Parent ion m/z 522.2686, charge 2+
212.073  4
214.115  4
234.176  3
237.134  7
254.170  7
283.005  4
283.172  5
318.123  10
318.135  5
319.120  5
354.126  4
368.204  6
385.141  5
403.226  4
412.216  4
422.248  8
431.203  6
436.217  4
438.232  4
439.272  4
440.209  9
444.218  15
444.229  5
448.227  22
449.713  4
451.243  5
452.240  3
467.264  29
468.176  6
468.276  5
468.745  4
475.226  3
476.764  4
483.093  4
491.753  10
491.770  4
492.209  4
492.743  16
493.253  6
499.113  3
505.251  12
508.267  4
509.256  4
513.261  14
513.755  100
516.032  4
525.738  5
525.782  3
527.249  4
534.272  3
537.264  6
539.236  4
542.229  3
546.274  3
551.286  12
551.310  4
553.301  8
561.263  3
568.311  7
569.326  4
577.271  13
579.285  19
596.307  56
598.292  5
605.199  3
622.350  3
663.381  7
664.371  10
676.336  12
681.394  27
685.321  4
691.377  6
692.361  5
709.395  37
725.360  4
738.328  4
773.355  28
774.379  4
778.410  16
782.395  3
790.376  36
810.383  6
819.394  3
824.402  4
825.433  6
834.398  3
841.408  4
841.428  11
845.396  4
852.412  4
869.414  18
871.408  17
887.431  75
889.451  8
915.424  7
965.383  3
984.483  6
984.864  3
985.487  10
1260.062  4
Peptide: RPNVELC[Carbamidomethyl]R
Posterior probability: 99%
Modifications: carbamidomethylation on C7; Formula: C42H74N16O13S; Matched intensity: 59%; Bonds covered: 7 of 7; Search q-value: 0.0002; Neutral mass: 1042.523 Da; Stretches of unproven order: none
Peak assignments: 214.12 = int(NV) | 237.13 = b2-NH3 | 318.12 = y2-NH3 | 368.20 = b3 | 431.20 = y3-NH3 | 439.27 = a4 | 440.21 = int(PNVE) | 444.23 = y7 2+ | 448.23 = y3 | 467.26 = b4 | 513.26 = precursor-H2O 2+ | 513.76 = precursor-NH3 2+ | 568.31 = a5 | 577.27 = y4 | 579.29 = b5-NH3 | 596.31 = b5 | 676.34 = y5 | 681.39 = a6 | 691.38 = b6-H2O | 692.36 = b6-NH3 | 709.40 = b6 | 773.36 = y6-NH3 | 790.38 = y6 | 841.43 = a7 | 852.41 = b7-NH3 | 869.41 = b7 | 887.43 = y7

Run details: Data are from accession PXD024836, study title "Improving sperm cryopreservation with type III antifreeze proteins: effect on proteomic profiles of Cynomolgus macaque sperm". Recorded for this sample: organism: Macaca fascicularis; material: sperm. Proteins were proteolysed with trypsin. The experiment used timsTOF Pro as its mass spectrometer.